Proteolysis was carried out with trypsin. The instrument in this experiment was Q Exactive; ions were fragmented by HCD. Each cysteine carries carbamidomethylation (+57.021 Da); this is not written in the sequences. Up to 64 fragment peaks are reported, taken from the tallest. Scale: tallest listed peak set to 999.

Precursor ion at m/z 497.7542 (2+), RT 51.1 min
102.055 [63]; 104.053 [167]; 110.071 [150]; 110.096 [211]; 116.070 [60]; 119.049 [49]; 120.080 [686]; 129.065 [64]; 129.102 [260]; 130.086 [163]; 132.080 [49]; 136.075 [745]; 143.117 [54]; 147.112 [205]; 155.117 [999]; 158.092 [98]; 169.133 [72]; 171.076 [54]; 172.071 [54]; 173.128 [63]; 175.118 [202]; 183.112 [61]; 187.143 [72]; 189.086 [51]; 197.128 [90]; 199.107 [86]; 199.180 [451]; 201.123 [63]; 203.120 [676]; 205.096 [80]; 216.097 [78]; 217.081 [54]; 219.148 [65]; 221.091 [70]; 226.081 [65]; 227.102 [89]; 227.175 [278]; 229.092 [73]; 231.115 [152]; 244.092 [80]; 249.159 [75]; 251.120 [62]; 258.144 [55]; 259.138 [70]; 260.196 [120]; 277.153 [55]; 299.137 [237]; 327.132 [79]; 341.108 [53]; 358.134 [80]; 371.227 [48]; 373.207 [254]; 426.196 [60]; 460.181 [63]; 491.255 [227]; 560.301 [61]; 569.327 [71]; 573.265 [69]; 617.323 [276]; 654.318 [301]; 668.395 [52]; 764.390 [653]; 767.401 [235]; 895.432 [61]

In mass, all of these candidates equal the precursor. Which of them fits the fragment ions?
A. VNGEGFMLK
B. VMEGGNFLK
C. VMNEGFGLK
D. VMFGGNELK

Candidate D: VMFGGNELK.

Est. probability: 0.99
Peaks accounted for: imm. E at 102.055 | imm. M at 104.053 | imm. F at 120.080 | y1-H2O at 129.102 | y1-NH3 at 130.086 | y1 at 147.112 | a2 at 203.120 | int(GGN) at 229.092 | b2 at 231.115 | y2 at 260.196 | int(GGNE) at 358.134 | y3-H2O at 371.227 | y5 at 560.301 | y6 at 617.323 | y7 at 764.390 | y8 at 895.432